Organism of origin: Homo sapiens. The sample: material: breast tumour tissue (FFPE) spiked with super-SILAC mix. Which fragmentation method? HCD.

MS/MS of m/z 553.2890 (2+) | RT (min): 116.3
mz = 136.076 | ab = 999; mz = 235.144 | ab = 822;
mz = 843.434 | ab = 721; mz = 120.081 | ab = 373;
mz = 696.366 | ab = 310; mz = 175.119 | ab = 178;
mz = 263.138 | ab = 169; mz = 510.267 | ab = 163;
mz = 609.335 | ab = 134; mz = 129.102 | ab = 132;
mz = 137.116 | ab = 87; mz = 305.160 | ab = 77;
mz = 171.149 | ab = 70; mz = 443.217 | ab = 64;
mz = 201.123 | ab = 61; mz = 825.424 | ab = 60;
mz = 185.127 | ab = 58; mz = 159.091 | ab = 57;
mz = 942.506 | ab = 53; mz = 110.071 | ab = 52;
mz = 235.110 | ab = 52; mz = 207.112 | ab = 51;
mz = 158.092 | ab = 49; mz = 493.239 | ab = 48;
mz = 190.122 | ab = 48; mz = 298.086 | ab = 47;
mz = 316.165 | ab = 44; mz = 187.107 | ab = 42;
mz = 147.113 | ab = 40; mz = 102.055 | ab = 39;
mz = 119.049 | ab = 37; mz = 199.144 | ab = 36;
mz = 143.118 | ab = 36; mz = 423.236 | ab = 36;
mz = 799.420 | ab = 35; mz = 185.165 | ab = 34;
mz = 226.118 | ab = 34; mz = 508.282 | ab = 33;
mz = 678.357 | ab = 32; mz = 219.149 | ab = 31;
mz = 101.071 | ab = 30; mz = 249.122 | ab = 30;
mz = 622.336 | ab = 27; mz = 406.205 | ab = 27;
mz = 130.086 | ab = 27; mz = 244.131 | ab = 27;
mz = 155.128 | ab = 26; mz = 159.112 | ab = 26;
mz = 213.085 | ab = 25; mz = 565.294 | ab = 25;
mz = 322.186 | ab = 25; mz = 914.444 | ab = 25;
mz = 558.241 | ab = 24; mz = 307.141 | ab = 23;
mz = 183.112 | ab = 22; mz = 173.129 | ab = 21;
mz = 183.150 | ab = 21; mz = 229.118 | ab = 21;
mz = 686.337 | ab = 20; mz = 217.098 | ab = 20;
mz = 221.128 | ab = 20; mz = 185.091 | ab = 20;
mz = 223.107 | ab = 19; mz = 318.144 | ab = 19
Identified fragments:
175.119 y1 +R
322.186 y2 +F
423.236 y3 +T
510.267 y4 +S
609.335 y5 +V
696.366 y6 +S
843.434 y7 +F
942.506 y8 +V
263.138 b2 +YV
158.092 y1-NH3
305.160 y2-NH3
406.205 y3-NH3
493.239 y4-NH3
678.357 y6-H2O
825.424 y7-H2O
235.144 a2
159.112 int. SV-CO
187.107 int. SV
207.112 int. FS-CO
217.098 int. FS-H2O
221.128 int. TF-CO
235.110 int. FS
249.122 int. TF
120.081 imm F
136.076 imm Y
What it could be:
  YVFSVSTFR	0.99
Calculated monoisotopic mass: 1104.5604 Da
Explained intensity: 75%
Backbone bonds with an ion: 8 of 8
Source protein: Collagen alpha-3(VI) chain (COL6A3, P12111)
Taxon: Homo sapiens
Measured neutral mass: 1104.563 Da
Order not fixed by the main ion series: none